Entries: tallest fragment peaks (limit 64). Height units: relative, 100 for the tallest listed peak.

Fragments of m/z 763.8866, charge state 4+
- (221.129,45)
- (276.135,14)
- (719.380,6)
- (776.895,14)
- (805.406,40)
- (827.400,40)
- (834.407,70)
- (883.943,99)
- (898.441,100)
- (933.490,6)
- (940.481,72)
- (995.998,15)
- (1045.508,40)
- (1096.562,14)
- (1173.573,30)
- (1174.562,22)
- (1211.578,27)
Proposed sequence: TFGDHLGVAFQLVDDLLDYKGDSQTLGK (high, 90%)
Elemental formula: C137H210N34O45 | Calculated mass: 3051.5189 Da | Matched intensity: 97% | Bond coverage: 12 of 27 | Source protein: Octaprenyl diphosphate synthase (ispB, Q88Q11) | Location: 198-225 | Order taken from the database: T1-V8, G21-K28
What each peak is:
a2	221.129
internal FQ	276.135
y13 2+	719.380
y14 2+	776.895
y8	805.406
b8	827.400
y15 2+	834.407
y16 2+	883.943
b9	898.441
y9	933.490
y17 2+	940.481
y18-NH3 2+	995.998
b10	1045.508
y10	1096.562
b11	1173.573
y11	1211.578

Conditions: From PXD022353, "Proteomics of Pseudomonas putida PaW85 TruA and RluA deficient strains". Species sampled: Pseudomonas putida KT2440. Proteolysis: trypsin. These spectra were measured on LTQ Orbitrap XL.